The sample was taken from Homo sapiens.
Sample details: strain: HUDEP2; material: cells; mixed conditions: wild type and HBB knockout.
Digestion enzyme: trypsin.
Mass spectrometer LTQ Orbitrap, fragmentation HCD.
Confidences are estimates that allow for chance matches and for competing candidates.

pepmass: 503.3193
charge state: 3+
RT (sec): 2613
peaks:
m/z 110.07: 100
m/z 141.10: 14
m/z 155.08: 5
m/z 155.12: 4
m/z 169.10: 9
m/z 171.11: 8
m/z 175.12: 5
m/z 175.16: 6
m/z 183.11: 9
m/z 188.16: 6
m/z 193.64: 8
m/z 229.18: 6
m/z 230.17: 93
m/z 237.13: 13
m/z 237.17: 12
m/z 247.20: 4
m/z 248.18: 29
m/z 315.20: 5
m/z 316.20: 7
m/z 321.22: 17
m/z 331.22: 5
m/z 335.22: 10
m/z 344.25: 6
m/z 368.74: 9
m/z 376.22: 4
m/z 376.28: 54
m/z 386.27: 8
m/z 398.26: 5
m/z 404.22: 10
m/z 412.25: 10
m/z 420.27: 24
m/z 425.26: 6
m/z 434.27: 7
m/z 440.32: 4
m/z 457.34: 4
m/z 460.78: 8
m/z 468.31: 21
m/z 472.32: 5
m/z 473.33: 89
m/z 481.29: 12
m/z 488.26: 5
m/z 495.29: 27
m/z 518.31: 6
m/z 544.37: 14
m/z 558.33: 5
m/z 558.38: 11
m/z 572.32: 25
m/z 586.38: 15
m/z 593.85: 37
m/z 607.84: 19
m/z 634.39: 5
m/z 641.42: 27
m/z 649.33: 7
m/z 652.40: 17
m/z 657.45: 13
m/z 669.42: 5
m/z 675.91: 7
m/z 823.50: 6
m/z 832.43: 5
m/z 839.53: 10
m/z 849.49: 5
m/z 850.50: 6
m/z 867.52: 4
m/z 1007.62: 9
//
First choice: [TMT6plex]-RVPSPTPAPK[TMT6plex]
Match confidence: 99%
Competing matches: none
Chemical formula: C63[13C]8H120N16[15N]2O17
Monoisotopic mass: 1506.9288 Da
Organism: Homo sapiens
Measured neutral mass: 1506.936 Da
Annotation: cleaved tag 230.17; y2 473.33; y1 376.28; y4 641.42; b2-NH3 468.31; b4-NH3 652.40; y3 544.37; y2^2 237.17; b4^2 335.22; a6 839.53; b1 386.27; b1^2 193.64; b6^2 434.27; b6-H2O^2 425.26; b8^2 518.31; b6-NH3 850.50; b9-NH3^2 558.33; b4 669.42; a2 457.34; b6 867.52